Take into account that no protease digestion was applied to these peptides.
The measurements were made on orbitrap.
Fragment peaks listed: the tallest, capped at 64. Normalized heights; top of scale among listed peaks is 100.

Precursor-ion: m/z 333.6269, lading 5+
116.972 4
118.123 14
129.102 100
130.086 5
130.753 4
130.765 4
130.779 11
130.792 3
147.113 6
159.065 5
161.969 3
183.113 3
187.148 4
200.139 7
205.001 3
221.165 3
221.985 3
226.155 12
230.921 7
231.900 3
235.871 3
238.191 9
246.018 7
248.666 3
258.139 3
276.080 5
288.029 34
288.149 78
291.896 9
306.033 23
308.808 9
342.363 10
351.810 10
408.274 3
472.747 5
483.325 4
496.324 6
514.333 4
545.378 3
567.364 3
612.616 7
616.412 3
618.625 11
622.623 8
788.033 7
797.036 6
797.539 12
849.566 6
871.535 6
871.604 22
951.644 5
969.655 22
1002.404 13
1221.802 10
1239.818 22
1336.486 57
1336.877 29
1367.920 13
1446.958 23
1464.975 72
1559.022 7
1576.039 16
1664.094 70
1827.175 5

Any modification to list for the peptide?
Modifications to report: none.

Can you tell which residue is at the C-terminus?
K, lysine.

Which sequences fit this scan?
AKPKAAKPKKAAAKKK
Reliability: very high

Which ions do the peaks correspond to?
129.102 y1-H2O; 130.086 y1-NH3; 147.113 y1; 183.113 b2-NH3; 200.139 b2; 248.666 b5^2; 496.324 b5; 545.378 y5; 567.364 b6; 616.412 y6; 797.036 y15^2; 969.655 y9; 1239.818 y12; 1367.920 y13; 1464.975 y14; 1576.039 y15-NH3; 1664.094 precursor

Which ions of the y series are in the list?
y1, y5, y6, y9, y12, y13, y14 and y15.

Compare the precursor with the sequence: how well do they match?
Since the calculated m/z is 333.6270, the error works out to -0.2 ppm.